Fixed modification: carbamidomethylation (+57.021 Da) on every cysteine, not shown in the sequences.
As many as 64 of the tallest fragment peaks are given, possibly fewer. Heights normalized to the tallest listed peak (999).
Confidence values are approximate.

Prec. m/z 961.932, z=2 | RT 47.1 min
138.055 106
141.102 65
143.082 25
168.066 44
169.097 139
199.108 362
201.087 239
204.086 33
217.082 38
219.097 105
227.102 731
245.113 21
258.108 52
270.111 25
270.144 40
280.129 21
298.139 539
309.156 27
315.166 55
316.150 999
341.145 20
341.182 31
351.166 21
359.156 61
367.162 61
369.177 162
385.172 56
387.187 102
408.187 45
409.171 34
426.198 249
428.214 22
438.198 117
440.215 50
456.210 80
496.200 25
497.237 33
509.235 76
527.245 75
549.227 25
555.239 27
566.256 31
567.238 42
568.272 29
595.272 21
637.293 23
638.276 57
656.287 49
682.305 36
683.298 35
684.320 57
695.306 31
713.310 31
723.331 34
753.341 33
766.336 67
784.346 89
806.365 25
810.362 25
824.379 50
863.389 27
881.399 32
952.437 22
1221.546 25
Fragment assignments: 141.102 is int. PA-CO | 143.082 is b2 | 169.097 is int. PA | 199.108 is int. TP | 201.087 is y2-H2O | 217.082 is int. DT | 219.097 is y2 | 227.102 is int. PE | 258.108 is b3 | 270.144 is int. TPA | 298.139 is y3-H2O | 316.150 is y3 | 341.145 is b4-H2O | 359.156 is b4 | 369.177 is y4-H2O | 385.172 is int. ADTP | 387.187 is y4 | 426.198 is int. PAEQ | 428.214 is a5 | 438.198 is b5-H2O | 440.215 is y5-H2O | 456.210 is b5 | 509.235 is b6-H2O | 527.245 is b6 | 595.272 is int. PEAAPE | 638.276 is b7-H2O | 656.287 is b7 | 684.320 is y7 | 766.336 is b8-H2O | 784.346 is b8 | 824.379 is y9-H2O | 863.389 is b9-H2O | 881.399 is b9 | 952.437 is b10 | 1221.546 is b13-H2O
Leading candidate: AADTPAEQPAESAPEAAPEA
How sure: 99%
PTMs: none; Molecular formula: C80H123N21O34; Share of listed intensity explained: 83%; Taxon: Treponema denticola; Precursor neutral mass: 1921.849 Da

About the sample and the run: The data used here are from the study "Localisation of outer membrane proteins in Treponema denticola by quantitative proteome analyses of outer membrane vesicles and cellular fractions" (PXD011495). In terms of species, the sample is from Treponema denticola ATCC 35405. Recorded for this sample: strain: ATCC 35405. Proteolytic enzyme: trypsin. Measurements were performed with Q Exactive as the instrument.